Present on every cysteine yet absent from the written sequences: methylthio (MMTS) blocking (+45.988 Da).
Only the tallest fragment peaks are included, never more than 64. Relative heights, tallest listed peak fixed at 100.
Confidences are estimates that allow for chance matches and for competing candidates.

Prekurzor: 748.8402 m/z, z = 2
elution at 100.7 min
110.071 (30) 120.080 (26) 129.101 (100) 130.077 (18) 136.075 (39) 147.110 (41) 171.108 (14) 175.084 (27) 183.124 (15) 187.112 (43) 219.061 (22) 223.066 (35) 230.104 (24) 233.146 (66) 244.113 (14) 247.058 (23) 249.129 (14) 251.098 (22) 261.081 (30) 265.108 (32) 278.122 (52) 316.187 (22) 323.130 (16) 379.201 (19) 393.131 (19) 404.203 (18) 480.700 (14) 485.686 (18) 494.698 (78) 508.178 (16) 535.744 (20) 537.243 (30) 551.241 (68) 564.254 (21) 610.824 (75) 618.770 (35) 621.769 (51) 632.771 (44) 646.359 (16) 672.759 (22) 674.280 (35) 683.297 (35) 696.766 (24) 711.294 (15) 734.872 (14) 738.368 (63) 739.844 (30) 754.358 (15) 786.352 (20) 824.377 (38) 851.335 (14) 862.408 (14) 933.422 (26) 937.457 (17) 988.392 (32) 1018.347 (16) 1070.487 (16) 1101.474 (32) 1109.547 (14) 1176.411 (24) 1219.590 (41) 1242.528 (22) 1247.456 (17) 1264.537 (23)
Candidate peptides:
1. CKDDELTHLYTL	99%
Calculated mass: 1495.6687 Da
Matched intensity: 27%
Bonds covered: 7 of 11
Taxon: Heligmosomoides polygyrus
Observed mass: 1495.666 Da
Labelled peaks:
| m/z | ion |
|---|---|
| 110.071 | Imm-H |
| 136.075 | Imm-Y |
| 393.131 | b3 |
| 494.698 | b8^2 |
| 551.241 | b9^2 |
| 632.771 | b10^2 |
| 646.359 | y5 |
| 683.297 | b11^2 |
| 739.844 | precursor-H2O^2 |
| 851.335 | b7 |
| 988.392 | b8 |
| 1101.474 | b9 |
| 1219.590 | y10 |
| 1264.537 | b10 |

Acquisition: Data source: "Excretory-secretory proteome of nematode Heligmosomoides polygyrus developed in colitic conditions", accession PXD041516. The sample was sourced from Heligmosomoides polygyrus bakeri. Conditions of this sample: material: excretory-secretory products; time: L4 stage (6 days post infection). Proteolytic enzyme: trypsin. Source instrument: LTQ Orbitrap Elite.